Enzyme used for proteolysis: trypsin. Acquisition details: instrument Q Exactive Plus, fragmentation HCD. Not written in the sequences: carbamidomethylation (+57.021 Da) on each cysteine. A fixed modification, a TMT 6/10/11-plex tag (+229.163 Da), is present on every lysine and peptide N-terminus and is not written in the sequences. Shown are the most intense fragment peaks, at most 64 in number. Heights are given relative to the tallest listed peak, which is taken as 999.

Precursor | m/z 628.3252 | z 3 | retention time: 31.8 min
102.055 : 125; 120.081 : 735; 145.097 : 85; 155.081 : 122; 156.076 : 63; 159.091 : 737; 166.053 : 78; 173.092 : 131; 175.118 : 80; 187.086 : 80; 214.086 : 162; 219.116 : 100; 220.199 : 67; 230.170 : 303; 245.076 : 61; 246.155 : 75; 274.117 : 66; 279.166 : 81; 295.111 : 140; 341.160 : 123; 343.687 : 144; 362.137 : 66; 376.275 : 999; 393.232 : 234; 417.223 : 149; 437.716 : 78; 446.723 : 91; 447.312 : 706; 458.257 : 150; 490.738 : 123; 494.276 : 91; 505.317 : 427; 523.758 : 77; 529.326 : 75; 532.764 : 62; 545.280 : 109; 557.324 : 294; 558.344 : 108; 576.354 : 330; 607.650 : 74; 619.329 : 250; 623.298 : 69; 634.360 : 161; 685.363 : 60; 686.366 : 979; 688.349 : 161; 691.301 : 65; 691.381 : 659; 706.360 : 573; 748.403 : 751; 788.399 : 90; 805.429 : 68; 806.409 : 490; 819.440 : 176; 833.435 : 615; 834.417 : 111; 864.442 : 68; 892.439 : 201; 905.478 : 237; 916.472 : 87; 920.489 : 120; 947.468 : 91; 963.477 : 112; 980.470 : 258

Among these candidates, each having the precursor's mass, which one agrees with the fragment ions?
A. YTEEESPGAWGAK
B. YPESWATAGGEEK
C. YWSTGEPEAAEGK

It is B, YPESWATAGGEEK.

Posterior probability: 99%
Fragment annotation:
| m/z | ion |
|---|---|
| 376.275 | y1 |
| 505.317 | y2 |
| 634.360 | y3 |
| 691.381 | y4 |
| 748.403 | y5 |
| 819.440 | y6 |
| 920.489 | y7 |
| 393.232 | b1 |
| 619.329 | b3 |
| 706.360 | b4 |
| 892.439 | b5 |
| 963.477 | b6 |
| 688.349 | b4-H2O |
| 864.442 | a5 |
| 102.055 | E immonium |
| 159.091 | W immonium |
| 230.170 | cleaved tag |
Probably mixed in: NNVEFM[Oxidation]VDDEAK/3 at m/z 628.99, with y2 447.312, b2 458.257, b3 557.324, y3 576.354, b4 686.366, y5 806.409, b5 833.435, y6 905.478, b6 980.470